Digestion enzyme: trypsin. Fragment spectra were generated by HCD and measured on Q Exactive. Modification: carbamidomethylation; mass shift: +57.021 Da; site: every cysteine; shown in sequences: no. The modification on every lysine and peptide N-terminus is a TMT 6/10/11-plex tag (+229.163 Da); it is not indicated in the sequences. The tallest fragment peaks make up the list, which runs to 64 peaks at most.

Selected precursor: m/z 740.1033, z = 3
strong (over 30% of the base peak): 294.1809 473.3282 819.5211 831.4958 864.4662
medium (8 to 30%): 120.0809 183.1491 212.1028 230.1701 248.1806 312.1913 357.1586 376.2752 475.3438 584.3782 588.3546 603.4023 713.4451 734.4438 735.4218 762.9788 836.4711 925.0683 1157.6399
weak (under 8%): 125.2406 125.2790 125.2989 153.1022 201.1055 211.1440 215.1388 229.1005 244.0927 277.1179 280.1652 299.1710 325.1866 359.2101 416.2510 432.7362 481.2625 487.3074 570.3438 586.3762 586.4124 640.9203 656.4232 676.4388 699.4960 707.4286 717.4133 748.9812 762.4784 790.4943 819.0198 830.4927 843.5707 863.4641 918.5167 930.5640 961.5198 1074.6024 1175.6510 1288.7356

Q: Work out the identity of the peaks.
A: F immonium (120.0809); internal PL-CO (183.1491); internal PM-CO (201.1055); internal PL (211.1440); internal LT (215.1388); internal PM (229.1005); cleaved tag (230.1701); internal FE (277.1179); internal PLT-H2O (294.1809); internal PLT (312.1913); internal PMQ (357.1586); y4-NH3^2+ (359.2101); y1 (376.2752); y5^2+ (416.2510); y2 (475.3438); b3 (487.3074); b4-H2O (570.3438); y3-NH3 (586.3762); b4 (588.3546); y3 (603.4023); a5 (707.4286); b5-H2O (717.4133); y4 (734.4438); b5 (735.4218); y5 (831.4958); a6 (836.4711); b6 (864.4662); y6 (930.5640); b7 (961.5198); b8 (1074.6024); b9-H2O (1157.6399); b9 (1175.6510); b10 (1288.7356)

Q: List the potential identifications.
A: GSLTFEPLTLVPMQVK
Posterior probability: 99%

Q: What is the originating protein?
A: X-prolyl aminopeptidase (aminopeptidase P) 1, soluble (XPNPEP1, A0A8C4ZLG4), residues 574 to 589.

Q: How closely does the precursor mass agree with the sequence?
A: Expected m/z 740.1022; deviation +1.4 ppm.

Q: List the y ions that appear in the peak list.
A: y1, y2, y3, y4, y5 and y6.